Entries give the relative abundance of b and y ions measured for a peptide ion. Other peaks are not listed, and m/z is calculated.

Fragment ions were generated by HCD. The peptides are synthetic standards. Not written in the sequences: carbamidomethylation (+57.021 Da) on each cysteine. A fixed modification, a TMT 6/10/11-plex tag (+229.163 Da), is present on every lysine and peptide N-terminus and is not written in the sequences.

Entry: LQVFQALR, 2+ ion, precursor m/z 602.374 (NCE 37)
Masse 175.119, Int. 100 y_1
Masse 288.203, Int. 6 y_2
Masse 343.254, Int. 40 b_1
Masse 471.313, Int. 45 b_2
Masse 487.299, Int. 7 y_4
Masse 570.381, Int. 67 b_3
Masse 634.367, Int. 18 y_5
Masse 717.450, Int. 40 b_4
Masse 733.436, Int. 19 y_6
Masse 845.508, Int. 44 b_5
Masse 861.494, Int. 43 y_7
Masse 916.545, Int. 47 b_6
Masse 1029.629, Int. 17 b_7

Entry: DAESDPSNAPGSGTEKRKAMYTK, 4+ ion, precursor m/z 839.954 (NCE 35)
Masse 345.197, Int. 14 b_1
Masse 376.276, Int. 5 y_1
Masse 416.234, Int. 6 b_2
Masse 545.277, Int. 9 b_3
Masse 571.699, Int. 7 y_8^3+
Masse 600.365, Int. 2 y_6^2+
Masse 632.309, Int. 5 b_4
Masse 640.387, Int. 3 y_3
Masse 747.336, Int. 100 b_5
Masse 747.771, Int. 41 y_14^3+
Masse 771.427, Int. 10 y_4
Masse 809.465, Int. 5 y_16^3+
Masse 857.044, Int. 3 y_8^2+
Masse 870.826, Int. 70 y_18^3+
Masse 909.169, Int. 3 y_19^3+
Masse 931.421, Int. 9 b_7
Masse 938.179, Int. 3 y_20^3+
Masse 1004.872, Int. 4 y_22^3+
Masse 1044.116, Int. 8 y_12^2+
Masse 1045.464, Int. 8 b_8
Masse 1072.627, Int. 8 y_13^2+
Masse 1116.501, Int. 6 b_9
Masse 1121.153, Int. 48 y_14^2+
Masse 1156.672, Int. 6 y_15^2+
Masse 1213.693, Int. 3 y_16^2+

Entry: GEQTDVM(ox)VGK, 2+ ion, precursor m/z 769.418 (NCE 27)
Masse 287.192, Int. 14 b_1
Masse 376.276, Int. 42 y_1
Masse 416.234, Int. 79 b_2
Masse 433.297, Int. 99 y_2
Masse 532.366, Int. 41 y_3
Masse 544.293, Int. 33 b_3
Masse 645.341, Int. 28 b_4
Masse 679.401, Int. 36 y_4
Masse 778.469, Int. 100 y_5
Masse 859.436, Int. 35 b_6
Masse 893.496, Int. 11 y_6
Masse 994.544, Int. 11 y_7
Masse 1006.471, Int. 15 b_7
Masse 1105.540, Int. 22 b_8
Masse 1122.603, Int. 12 y_8
Masse 1162.561, Int. 9 b_9

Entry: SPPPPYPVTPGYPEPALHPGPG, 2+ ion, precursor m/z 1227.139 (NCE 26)
Masse 173.092, Int. 2 y_2
Masse 317.202, Int. 15 b_1
Masse 327.166, Int. 12 y_4
Masse 414.255, Int. 2 b_2
Masse 464.225, Int. 6 y_5
Masse 511.308, Int. 2 b_3
Masse 577.309, Int. 1 y_6
Masse 745.399, Int. 7 y_8
Masse 868.477, Int. 7 b_6
Masse 971.495, Int. 5 y_10
Masse 971.989, Int. 10 y_19^2+
Masse 1020.515, Int. 6 y_20^2+
Masse 1064.059, Int. 32 b_18^2+
Masse 1069.041, Int. 100 y_21^2+
Masse 1112.586, Int. 2 b_19^2+
Masse 1141.096, Int. 4 b_20^2+
Masse 1165.646, Int. 7 b_9
Masse 1288.632, Int. 4 y_13
Masse 1389.680, Int. 1 y_14
Masse 1482.783, Int. 3 b_12
Masse 1585.801, Int. 2 y_16
Masse 1708.878, Int. 1 b_14

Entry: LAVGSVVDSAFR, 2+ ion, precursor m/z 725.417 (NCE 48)
Masse 175.119, Int. 73 y_1
Masse 322.187, Int. 9 y_2
Masse 343.254, Int. 75 b_1
Masse 393.224, Int. 8 y_3
Masse 414.291, Int. 65 b_2
Masse 480.257, Int. 100 y_4
Masse 513.360, Int. 23 b_3
Masse 570.381, Int. 26 b_4
Masse 595.283, Int. 4 y_5
Masse 657.413, Int. 43 b_5
Masse 694.352, Int. 3 y_6
Masse 756.482, Int. 17 b_6
Masse 793.420, Int. 2 y_7
Masse 855.550, Int. 2 b_7
Masse 937.474, Int. 5 y_9
Masse 970.577, Int. 5 b_8
Masse 1036.542, Int. 3 y_10
Masse 1057.609, Int. 2 b_9
Masse 1107.579, Int. 5 y_11

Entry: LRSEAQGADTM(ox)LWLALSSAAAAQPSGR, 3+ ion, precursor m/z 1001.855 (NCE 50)
Masse 175.119, Int. 14 y_1
Masse 232.140, Int. 5 y_2
Masse 250.181, Int. 2 b_2^2+
Masse 319.172, Int. 2 y_3
Masse 343.254, Int. 10 b_1
Masse 358.219, Int. 9 b_4^2+
Masse 393.737, Int. 3 b_5^2+
Masse 416.225, Int. 21 y_4
Masse 457.766, Int. 12 b_6^2+
Masse 486.277, Int. 19 b_7^2+
Masse 499.355, Int. 5 b_2
Masse 521.796, Int. 14 b_8^2+
Masse 544.284, Int. 3 y_5
Masse 558.294, Int. 1 y_12^2+
Masse 579.309, Int. 100 b_9^2+
Masse 615.321, Int. 5 y_6
Masse 629.833, Int. 22 b_10^2+
Masse 686.358, Int. 5 y_7
Masse 703.351, Int. 5 b_11^2+
Masse 715.430, Int. 10 b_4
Masse 757.395, Int. 6 y_8
Masse 786.467, Int. 9 b_5
Masse 828.432, Int. 4 y_9
Masse 914.526, Int. 6 b_6
Masse 915.464, Int. 6 y_10
Masse 971.547, Int. 7 b_7
Masse 1002.496, Int. 12 y_11
Masse 1042.584, Int. 5 b_8
Masse 1115.580, Int. 5 y_12
Masse 1157.611, Int. 37 b_9
Masse 1159.604, Int. 3 b_20^2+
Masse 1186.617, Int. 5 y_13
Masse 1258.659, Int. 5 b_10
Masse 1299.702, Int. 2 y_14